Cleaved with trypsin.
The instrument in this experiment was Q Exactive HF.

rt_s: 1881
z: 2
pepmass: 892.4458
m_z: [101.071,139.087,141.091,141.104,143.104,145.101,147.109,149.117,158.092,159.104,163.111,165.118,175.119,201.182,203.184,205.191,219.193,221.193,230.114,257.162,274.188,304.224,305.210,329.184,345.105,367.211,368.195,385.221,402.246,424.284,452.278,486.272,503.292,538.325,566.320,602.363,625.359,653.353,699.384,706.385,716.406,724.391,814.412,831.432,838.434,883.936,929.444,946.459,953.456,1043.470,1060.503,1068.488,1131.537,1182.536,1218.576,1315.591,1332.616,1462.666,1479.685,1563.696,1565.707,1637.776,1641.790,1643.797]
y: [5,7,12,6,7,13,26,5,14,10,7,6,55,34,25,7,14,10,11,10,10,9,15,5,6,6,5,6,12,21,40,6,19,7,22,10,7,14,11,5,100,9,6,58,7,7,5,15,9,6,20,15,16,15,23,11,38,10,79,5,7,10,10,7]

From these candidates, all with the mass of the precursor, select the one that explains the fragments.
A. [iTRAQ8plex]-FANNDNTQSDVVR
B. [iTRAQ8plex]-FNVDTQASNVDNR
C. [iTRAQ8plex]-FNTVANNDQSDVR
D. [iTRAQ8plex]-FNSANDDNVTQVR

D, namely [iTRAQ8plex]-FNSANDDNVTQVR.

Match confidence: 99%
Interpreted peaks: y6 = 716.41 | y7 = 831.43 | y1 = 175.12 | b1 = 452.28 | y12 = 1332.62 | y11 = 1218.58 | b2 = 566.32 | a1 = 424.28 | y9 = 1060.50 | y4 = 503.29 | y10 = 1131.54 | b8 = 1182.54 | b7 = 1068.49 | cleaved tag = 305.21 | y8 = 946.46 | y1-NH3 = 158.09 | b3 = 653.35 | y3 = 402.25 | internal TQ = 230.11 | y6-NH3 = 699.38 | y12-NH3 = 1315.59 | y2 = 274.19 | y2-NH3 = 257.16 | y5 = 602.36 | b4 = 724.39 | b6 = 953.46 | a3 = 625.36 | a2 = 538.33 | parent-NH3++ = 883.94 | b5 = 838.43 | y3-NH3 = 385.22 | y9-NH3 = 1043.47 | y4-NH3 = 486.27 | y7-NH3 = 814.41 | internal NDD = 345.11 | b4-H2O = 706.39 | internal VTQ = 329.18 | y8-NH3 = 929.44 | Q immonium = 101.07